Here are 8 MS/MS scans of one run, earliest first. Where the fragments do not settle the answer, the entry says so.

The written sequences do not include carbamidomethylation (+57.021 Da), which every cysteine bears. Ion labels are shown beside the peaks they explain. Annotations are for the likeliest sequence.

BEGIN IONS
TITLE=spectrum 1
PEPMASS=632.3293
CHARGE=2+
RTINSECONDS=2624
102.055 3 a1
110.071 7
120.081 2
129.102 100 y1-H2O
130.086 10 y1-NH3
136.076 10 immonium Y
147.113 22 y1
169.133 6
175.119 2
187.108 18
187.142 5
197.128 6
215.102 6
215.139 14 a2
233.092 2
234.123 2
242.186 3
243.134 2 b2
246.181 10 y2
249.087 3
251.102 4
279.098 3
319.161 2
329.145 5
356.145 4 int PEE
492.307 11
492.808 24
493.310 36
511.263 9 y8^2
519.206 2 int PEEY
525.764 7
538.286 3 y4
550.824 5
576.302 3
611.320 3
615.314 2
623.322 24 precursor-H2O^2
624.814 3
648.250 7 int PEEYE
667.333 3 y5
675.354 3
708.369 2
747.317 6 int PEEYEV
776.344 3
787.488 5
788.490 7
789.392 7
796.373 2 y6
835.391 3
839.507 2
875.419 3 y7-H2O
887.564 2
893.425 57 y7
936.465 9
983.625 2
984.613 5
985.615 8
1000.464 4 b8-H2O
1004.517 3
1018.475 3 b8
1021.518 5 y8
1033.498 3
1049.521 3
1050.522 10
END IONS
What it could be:
- ELKPEEYEVK (confident)
Chemical formula: C57H90N12O20; Order taken from the database: E1-L2, Y7-E8
Further peaks fit a co-eluting peptide: DVNFNVEKGDK (2+), giving b2 215.102, y3 319.161, b3 329.145, y5 576.302, y9 1050.522

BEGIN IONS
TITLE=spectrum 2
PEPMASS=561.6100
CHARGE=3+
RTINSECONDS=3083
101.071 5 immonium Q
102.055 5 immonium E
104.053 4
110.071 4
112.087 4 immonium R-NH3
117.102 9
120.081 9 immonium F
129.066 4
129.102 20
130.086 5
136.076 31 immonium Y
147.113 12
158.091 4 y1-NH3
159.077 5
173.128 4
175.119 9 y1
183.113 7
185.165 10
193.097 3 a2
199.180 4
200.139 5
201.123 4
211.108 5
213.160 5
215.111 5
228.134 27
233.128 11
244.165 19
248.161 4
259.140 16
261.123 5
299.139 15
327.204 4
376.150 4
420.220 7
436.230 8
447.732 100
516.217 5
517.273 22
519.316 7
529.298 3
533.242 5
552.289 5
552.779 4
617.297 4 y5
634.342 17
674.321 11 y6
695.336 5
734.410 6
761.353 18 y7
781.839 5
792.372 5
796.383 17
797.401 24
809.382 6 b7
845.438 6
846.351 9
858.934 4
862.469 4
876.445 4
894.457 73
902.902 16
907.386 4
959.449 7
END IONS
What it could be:
- GYKFPSELSGGEQQR (probable)
Chemical formula: C73H111N21O25; Order taken from the database: G1-E7, G11-Q14
Further peaks fit a co-eluting peptide: VQVILECTEHKDSGMPGTSR (4+), giving b2 228.134, b3 327.204, y4 420.220, y5 517.273, y8 792.372

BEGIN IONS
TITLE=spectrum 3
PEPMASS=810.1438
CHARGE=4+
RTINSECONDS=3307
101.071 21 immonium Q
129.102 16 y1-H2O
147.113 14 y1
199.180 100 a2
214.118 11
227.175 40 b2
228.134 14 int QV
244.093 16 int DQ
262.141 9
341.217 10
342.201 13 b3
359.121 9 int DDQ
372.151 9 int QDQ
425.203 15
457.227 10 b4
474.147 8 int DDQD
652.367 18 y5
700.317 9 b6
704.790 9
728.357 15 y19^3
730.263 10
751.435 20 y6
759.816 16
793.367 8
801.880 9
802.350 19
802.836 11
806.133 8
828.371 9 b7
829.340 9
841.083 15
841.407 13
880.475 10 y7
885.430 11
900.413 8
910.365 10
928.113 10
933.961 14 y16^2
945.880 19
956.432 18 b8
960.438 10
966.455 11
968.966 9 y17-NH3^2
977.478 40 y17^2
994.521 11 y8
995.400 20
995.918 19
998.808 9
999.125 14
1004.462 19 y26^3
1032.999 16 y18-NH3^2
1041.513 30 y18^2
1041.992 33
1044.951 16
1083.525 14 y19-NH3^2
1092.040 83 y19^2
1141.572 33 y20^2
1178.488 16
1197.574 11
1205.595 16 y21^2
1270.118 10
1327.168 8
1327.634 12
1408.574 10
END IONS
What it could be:
- LLDDQDQQVTQSSTRVEGDQNEVEFTKK (confident)
Chemical formula: C134H217N39O54; Order taken from the database: Q5-D6, S13-Q20, E24-K27

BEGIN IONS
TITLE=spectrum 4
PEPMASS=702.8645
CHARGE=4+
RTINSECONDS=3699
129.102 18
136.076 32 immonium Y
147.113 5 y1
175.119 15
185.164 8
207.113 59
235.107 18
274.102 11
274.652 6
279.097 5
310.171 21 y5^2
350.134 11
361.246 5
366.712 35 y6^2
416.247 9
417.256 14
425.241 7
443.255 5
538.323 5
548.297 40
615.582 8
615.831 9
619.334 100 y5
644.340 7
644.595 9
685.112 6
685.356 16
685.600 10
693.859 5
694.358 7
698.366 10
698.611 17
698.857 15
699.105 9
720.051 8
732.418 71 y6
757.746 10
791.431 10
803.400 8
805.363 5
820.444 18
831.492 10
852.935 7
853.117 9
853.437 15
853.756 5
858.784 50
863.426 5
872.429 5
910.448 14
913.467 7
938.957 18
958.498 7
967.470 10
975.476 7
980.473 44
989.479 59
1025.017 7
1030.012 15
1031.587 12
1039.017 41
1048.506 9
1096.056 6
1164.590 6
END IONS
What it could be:
- TLRNSM(+15.99)KPLLGKDCPDYALPIFDK (possible)

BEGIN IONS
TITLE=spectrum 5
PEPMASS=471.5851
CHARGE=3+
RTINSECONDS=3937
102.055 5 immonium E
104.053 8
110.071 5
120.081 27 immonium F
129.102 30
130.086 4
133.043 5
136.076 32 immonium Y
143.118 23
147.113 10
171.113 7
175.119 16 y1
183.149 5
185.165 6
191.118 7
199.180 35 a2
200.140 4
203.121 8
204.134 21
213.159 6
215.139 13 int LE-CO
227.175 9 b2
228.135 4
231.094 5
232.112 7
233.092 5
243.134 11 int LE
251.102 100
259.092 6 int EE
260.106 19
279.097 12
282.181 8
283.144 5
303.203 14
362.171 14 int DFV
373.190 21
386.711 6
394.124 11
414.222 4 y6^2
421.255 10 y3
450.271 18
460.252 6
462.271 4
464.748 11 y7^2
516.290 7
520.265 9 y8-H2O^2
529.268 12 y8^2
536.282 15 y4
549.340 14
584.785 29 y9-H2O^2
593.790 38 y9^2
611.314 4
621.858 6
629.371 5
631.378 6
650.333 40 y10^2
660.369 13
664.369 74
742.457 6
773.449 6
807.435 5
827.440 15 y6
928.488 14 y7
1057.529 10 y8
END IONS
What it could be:
- LLEETYKDFVR (confident)
Chemical formula: C65H101N15O20; Order taken from the database: Y6-K7, F9-V10
Further peaks fit a co-eluting peptide: DYDVFVGK (2+), giving y1 147.113, y2 204.134, b2 279.097, y3 303.203, b3 394.124, y4 450.271, y5 549.340, y6 664.369

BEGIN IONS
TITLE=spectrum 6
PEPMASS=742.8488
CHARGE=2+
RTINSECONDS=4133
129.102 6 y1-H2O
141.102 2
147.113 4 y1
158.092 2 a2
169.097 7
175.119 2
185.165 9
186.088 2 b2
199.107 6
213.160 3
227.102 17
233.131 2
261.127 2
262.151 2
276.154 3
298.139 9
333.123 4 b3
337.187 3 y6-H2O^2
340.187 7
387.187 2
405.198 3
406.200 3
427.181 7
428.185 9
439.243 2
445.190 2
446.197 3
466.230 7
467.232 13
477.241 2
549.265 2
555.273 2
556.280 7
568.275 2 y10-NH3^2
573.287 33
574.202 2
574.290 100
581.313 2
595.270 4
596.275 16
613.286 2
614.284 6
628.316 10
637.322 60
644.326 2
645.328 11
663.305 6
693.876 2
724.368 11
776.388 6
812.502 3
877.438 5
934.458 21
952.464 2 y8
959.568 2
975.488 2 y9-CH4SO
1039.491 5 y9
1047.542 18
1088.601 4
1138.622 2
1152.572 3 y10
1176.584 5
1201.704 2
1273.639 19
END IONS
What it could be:
- NAM(+15.99)LSNM(+15.99)ACSLIK (probable)
Chemical formula: C59H105N17O21S3; Protein match: Large ribosomal subunit protein bL17 (rplQ, A0A139L2S4); Location: 18-30; Order taken from the database: N1-A2, N6-I12
Further peaks fit a co-eluting peptide: VIPELGTLNSAESR (2+), giving y1 175.119, b2 213.160, y2 262.151, y5 549.265, y6 663.305, y7 776.388, y8 877.438, y9 934.458, y10 1047.542, y11 1176.584, y12 1273.639

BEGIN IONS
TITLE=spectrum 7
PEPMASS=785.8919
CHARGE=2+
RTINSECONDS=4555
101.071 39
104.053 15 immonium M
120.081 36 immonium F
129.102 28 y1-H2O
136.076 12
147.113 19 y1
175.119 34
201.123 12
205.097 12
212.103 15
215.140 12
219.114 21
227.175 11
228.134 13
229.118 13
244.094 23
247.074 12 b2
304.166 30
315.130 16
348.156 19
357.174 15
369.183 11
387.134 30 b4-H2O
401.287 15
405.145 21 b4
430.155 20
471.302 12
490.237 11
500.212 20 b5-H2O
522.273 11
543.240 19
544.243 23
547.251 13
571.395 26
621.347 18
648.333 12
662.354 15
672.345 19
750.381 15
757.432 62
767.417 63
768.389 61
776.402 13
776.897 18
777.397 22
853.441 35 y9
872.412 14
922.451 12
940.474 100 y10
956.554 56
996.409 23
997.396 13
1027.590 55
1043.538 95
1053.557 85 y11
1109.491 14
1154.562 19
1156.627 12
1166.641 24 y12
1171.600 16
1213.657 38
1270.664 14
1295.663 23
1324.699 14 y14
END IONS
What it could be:
- MDGTIISGTFSGGSIK (probable)
Chemical formula: C67H111N17O24S; Order taken from the database: M1-D2, G3-T4, G8-I15

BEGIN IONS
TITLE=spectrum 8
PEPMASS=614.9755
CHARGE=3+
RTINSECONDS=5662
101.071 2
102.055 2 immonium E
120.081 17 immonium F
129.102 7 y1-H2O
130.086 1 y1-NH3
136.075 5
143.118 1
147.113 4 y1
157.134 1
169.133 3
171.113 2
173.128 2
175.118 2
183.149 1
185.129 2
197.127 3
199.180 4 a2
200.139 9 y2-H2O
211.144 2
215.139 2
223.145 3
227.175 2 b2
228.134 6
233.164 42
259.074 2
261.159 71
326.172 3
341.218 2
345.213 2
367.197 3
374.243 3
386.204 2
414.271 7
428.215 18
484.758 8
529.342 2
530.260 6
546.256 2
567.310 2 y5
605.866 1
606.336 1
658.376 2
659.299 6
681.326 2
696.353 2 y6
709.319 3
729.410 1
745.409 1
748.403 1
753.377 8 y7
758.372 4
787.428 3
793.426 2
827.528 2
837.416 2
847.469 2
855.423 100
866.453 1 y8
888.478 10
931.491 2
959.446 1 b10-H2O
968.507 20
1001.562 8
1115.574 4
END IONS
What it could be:
- LLGADTGFDSIGEFTTAK (probable)
Chemical formula: C82H127N19O29; Order taken from the database: G3-S10, F14-A17
Further peaks fit a co-eluting peptide: LFIPVEYGYK (2+), giving b2 261.159, y3 367.197, b3 374.243, y4 530.260, y5 659.299, y6 758.372, y7 855.423, y8 968.507, y9 1115.574

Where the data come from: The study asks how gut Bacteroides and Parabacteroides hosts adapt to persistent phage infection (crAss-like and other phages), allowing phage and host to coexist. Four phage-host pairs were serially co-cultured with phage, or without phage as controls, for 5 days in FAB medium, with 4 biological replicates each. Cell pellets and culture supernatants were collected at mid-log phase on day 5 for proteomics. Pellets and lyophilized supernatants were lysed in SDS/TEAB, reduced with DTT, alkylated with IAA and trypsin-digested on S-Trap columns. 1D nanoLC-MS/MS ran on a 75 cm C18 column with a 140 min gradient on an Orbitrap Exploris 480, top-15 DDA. Protease: trypsin. Spectra were recorded on Orbitrap Exploris 480 using HCD fragmentation.